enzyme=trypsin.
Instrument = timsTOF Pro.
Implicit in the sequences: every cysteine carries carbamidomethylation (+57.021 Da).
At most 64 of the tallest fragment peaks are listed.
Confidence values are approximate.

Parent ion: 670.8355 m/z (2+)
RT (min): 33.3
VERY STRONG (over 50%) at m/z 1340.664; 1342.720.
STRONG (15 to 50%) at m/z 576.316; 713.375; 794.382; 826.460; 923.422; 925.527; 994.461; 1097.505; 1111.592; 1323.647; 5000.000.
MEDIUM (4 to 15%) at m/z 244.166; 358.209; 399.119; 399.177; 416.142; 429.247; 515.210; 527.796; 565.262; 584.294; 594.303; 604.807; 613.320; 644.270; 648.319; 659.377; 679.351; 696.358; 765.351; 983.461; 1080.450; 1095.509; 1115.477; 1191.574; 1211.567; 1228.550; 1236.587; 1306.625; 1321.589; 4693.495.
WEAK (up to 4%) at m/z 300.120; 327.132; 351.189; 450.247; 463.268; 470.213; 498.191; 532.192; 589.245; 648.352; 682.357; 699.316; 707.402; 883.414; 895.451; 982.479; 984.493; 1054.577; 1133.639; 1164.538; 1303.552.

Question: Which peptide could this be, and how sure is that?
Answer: DNGEVIHFANPK, almost certain, 99%

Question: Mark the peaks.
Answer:
m/z 244.166: y2
m/z 358.209: y3
m/z 399.119: b4-NH3
m/z 416.142: b4
m/z 429.247: y4
m/z 463.268: y8^2+
m/z 470.213: HFAN internal
m/z 515.210: b5
m/z 576.316: y5
m/z 604.807: y11-NH3^2+
m/z 613.320: y11^2+
m/z 713.375: y6
m/z 765.351: b7
m/z 826.460: y7
m/z 925.527: y8
m/z 983.461: b9
m/z 1054.577: y9
m/z 1097.505: b10
m/z 1111.592: y10
m/z 1340.664: precursor

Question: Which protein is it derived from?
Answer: Transcription factor BTF3 (BJG266_LOCUS11865, A0A815FZ86, Adineta steineri), residues 83 to 94 (not unique: other genes encoding it, 7).

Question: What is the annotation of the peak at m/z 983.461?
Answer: It is b9 at m/z 983.461: the first 9 residues (DNGEVIHFA), charge 1+.

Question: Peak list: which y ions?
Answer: y2, y3, y4, y5, y6, y7, y8, y9, y10 and y11.

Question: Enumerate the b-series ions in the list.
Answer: b4, b5, b7, b9 and b10.